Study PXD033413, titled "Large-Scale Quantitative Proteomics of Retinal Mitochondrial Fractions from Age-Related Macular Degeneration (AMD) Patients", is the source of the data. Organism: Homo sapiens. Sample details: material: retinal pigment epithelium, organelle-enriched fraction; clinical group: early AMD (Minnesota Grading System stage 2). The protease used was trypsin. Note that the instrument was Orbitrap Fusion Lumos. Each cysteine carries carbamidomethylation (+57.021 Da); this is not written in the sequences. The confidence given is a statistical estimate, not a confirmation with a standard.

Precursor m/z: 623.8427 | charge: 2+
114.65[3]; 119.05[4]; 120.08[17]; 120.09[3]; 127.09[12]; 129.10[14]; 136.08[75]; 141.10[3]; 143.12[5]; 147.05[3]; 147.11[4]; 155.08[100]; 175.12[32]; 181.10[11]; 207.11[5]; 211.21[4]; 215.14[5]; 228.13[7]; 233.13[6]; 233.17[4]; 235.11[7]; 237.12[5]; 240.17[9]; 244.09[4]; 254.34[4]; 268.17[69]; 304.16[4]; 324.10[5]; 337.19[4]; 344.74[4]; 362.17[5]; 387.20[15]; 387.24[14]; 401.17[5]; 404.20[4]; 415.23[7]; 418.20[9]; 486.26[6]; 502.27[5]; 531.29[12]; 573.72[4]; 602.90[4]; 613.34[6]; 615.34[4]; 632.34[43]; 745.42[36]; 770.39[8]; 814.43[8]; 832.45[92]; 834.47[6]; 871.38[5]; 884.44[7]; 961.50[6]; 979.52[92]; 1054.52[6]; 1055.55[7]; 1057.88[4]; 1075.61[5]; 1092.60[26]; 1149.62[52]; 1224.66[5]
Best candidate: PGLFSLTLNER (near certain, 99%)
Theoretical neutral mass: 1245.6717 Da | Matched intensity: 72% | Organism: Homo sapiens | Residues whose order the peaks leave open: none
Fragment matches:
| m/z | ion |
|---|---|
| 120.08 | imm(F) |
| 127.09 | a2+ |
| 155.08 | b2+ |
| 175.12 | y1+ |
| 207.11 | internal FS-CO |
| 215.14 | internal LT |
| 228.13 | internal LN |
| 235.11 | internal FS |
| 240.17 | a3+ |
| 244.09 | internal NE |
| 268.17 | b3+ |
| 304.16 | y2+ |
| 387.24 | a4+ |
| 401.17 | y3-NH3+ |
| 415.23 | b4+ |
| 418.20 | y3+ |
| 502.27 | b5+ |
| 531.29 | y4+ |
| 632.34 | y5+ |
| 745.42 | y6+ |
| 832.45 | y7+ |
| 979.52 | y8+ |
| 1055.55 | b10-NH3+ |
| 1092.60 | y9+ |
| 1149.62 | y10+ |